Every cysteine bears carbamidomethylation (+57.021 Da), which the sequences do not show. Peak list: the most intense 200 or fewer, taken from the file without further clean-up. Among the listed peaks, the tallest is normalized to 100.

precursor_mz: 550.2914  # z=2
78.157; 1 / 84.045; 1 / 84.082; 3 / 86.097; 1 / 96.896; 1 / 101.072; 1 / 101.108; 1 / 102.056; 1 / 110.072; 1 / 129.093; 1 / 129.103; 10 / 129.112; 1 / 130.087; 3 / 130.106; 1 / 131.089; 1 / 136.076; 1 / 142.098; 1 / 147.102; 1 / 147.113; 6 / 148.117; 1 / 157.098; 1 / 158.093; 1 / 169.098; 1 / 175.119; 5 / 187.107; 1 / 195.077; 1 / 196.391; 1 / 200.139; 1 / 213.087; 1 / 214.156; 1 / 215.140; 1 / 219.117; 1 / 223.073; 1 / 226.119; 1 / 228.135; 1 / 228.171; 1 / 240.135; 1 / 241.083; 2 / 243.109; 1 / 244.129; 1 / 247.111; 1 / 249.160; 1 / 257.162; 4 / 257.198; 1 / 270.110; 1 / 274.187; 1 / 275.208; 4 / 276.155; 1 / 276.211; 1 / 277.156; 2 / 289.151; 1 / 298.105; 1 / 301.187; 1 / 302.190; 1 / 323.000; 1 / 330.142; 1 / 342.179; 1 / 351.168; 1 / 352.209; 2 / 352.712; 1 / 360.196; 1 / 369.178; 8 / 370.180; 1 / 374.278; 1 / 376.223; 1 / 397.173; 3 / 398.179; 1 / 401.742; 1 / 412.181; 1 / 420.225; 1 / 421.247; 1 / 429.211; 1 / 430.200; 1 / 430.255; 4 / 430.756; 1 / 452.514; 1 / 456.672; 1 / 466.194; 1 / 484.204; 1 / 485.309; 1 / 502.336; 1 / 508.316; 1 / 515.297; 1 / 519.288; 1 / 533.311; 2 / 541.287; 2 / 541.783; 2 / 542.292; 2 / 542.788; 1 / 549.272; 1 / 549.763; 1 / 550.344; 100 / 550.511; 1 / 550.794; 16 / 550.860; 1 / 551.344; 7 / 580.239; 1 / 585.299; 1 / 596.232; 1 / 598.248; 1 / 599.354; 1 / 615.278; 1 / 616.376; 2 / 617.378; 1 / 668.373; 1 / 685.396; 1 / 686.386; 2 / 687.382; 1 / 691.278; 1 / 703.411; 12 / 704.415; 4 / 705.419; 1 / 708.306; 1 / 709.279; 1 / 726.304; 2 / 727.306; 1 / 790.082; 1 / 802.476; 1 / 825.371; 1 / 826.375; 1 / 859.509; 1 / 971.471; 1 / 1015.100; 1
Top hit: (-17.03)-QEGVSNQVKK [99%]
Chemical formula: C46H78N14O17
Calculated mass: 1098.5669 Da
Precursor mass error: +1.2 ppm
Bonds covered: 8 of 9
Taxon: Mus musculus
Precursor neutral mass: 1098.568 Da
Stretches of unproven order: Q1-E2
Interpreted peaks:
a1 84.045
immonium K-NH3 84.082
immonium Q 101.072
immonium K 101.108
immonium E 102.056
y1-H2O 129.103
y1-NH3 130.087
y1-H2O isotope 130.106
y1-NH3 isotope 131.089
y1 147.113
y1 isotope 148.117
internal-GV 157.098
internal-VS-H2O 169.098
internal-VS 187.107
internal-QV-CO 200.139
a2 213.087
b2-H2O 223.073
internal-GVS-H2O 226.119
internal-QV 228.135
internal-VK 228.171
b2 241.083
internal-NQ 243.109
internal-GVS 244.129
y2-H2O 257.198
a3 270.110
y2 275.208
y2 isotope 276.211
b3 298.105
internal-SNQ 330.142
internal-NQV 342.179
y6^2+ 352.209
y6^2+ isotope 352.712
a4 369.178
a4 isotope 370.180
y3 374.278
b4 397.173
b4 isotope 398.179
y7^2+ 401.742
y8-H2O^2+ 421.247
internal-VSNQ 429.211
y8^2+ 430.255
y8^2+ isotope 430.756
b5-H2O 466.194
b5 484.204
y4-NH3 485.309
y4 502.336
precursor-H2O^2+ 541.287
precursor-NH3^2+ 541.783
b6-H2O 580.239
b6 598.248
y5-NH3 599.354
y5 616.376
y5 isotope 617.378
y6-H2O 685.396
y6-NH3 686.386
y6 703.411
y6 isotope 704.415
y6 2nd isotope 705.419
b7-H2O 708.306
b7-NH3 709.279
b7 726.304
b7 isotope 727.306
y7 802.476
b8 825.371
b8 isotope 826.375
y8 859.509

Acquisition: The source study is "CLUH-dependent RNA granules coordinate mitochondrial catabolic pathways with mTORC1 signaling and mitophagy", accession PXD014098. This sample is of Mus musculus origin. Recorded for this sample: material: primary hepatocytes; genotype: liver-specific Cluh knockout. Proteins were proteolysed with trypsin. Run on Q Exactive, fragmented with HCD.